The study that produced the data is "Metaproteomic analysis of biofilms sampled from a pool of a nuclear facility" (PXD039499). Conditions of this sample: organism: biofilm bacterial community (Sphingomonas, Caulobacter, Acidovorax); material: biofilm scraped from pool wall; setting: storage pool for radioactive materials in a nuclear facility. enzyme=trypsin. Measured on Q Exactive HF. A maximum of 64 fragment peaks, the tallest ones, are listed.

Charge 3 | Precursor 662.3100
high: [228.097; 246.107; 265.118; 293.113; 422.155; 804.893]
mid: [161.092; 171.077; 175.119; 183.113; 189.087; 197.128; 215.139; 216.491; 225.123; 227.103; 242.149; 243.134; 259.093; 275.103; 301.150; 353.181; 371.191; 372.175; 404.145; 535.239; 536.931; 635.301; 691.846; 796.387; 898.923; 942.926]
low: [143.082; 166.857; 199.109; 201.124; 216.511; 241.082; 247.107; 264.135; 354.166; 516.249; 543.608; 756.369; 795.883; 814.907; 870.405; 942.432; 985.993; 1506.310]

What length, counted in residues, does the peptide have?
Peptide length = 17 residues.

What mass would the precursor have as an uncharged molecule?
By the relation M = (m/z − 1.00728) × 3, M is 1983.908 Da.

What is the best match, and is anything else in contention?
  TSGMPEIC(+57.02)QEYSGTLRR | almost certain, 99%

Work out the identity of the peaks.
y1	175.119
y10^2+	635.301
y11^2+	691.846
y12^2+	756.369
y13^2+	804.893
y14^2+	870.405
y15^2+	898.923
y16^2+	942.432
b2	189.087
b3	246.107
y13-18^2+	795.883
y13-17^2+	796.387
b2-18	171.077
b3-18	228.097
a2	161.092
internal TL-18	197.128
internal PE-28	199.109
internal TL	215.139
internal EI-18	225.123
internal PE	227.103
internal EI	243.134
internal EY-28	265.118
internal EY-18	275.103
internal EY	293.113

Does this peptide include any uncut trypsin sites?
1, on the C-terminal side of R16.

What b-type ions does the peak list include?
b2 and b3.